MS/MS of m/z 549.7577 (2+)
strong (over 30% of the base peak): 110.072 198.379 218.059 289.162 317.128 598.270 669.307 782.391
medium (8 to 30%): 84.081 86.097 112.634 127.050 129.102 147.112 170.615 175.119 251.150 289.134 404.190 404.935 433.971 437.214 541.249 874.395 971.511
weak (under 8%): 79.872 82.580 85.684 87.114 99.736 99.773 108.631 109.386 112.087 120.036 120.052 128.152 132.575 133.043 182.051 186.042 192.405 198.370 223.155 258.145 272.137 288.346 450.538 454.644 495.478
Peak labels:
- y1 +R, 175.119
- y2 +N, 289.162
- y3 +D, 404.190
- y4 +H, 541.249
- y5 +G, 598.270
- y6 +A, 669.307
- y7 +L, 782.391
- b2 +C[Carbamidomethyl]G, 218.059
- b3 +V, 317.128
- y2-NH3, 272.137
- a1, 133.043
- a3, 289.134
- imm L/I, 86.097
- imm H, 110.072
- imm R-NH3, 112.087
Peptide candidates: {"C[Carbamidomethyl]GVLAGHDNR": "almost certain, 99%"}
Modified residues: carbamidomethylation on C1
Chemical formula: C43H71N17O15S
Matched intensity: 63%
Bonds covered: 8 of 9
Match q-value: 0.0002
Protein: Guanine nucleotide-binding protein subunit beta (G4VA12)
Protein positions: 305-314

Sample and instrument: Sample from Schistosoma mansoni. The digesting enzyme was trypsin.